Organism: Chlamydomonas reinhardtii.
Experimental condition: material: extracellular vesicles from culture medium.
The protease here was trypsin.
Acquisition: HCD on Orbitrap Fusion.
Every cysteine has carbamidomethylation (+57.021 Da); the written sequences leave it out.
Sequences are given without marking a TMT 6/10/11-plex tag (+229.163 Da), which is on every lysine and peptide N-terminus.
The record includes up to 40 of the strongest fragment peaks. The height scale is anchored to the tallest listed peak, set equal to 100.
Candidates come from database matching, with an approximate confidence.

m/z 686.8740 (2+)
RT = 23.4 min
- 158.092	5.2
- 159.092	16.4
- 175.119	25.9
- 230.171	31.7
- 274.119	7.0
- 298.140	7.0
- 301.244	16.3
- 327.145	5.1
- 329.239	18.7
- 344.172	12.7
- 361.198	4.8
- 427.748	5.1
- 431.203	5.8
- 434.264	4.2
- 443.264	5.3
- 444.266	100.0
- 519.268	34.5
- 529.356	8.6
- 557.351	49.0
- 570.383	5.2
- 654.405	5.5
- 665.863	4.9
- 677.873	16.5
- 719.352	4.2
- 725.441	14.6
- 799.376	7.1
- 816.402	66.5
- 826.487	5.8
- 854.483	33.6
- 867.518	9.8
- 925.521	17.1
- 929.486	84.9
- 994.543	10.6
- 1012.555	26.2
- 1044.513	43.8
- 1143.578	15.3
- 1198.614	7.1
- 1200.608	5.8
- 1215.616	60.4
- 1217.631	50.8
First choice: VDIPAEASWR
Confidence: 0.99
Close rivals: none
PTMs: only the fixed ones | Chemical formula: C59[13C]4H98N15[15N]O18 | Precursor mass error: -1.1 ppm | Share of listed intensity explained: 79% | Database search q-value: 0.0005 | Organism: Chlamydomonas reinhardtii | Neutral mass: 1371.733 Da
Ions assigned: 175.119 = y1 | 361.198 = y2 | 519.268 = y4 | 719.352 = y6 | 816.402 = y7 | 929.486 = y8 | 1044.513 = y9 | 329.239 = b1 | 444.266 = b2 | 557.351 = b3 | 654.405 = b4 | 725.441 = b5 | 854.483 = b6 | 925.521 = b7 | 1012.555 = b8 | 158.092 = y1-17 | 344.172 = y2-17 | 431.203 = y3-17 | 799.376 = y7-17 | 994.543 = b8-18 | 301.244 = a1 | 529.356 = a3 | 826.487 = a6 | 677.873 = parent-18^2+ | 274.119 = internal SW | 298.140 = internal PAE | 159.092 = immonium W | 230.171 = tag ion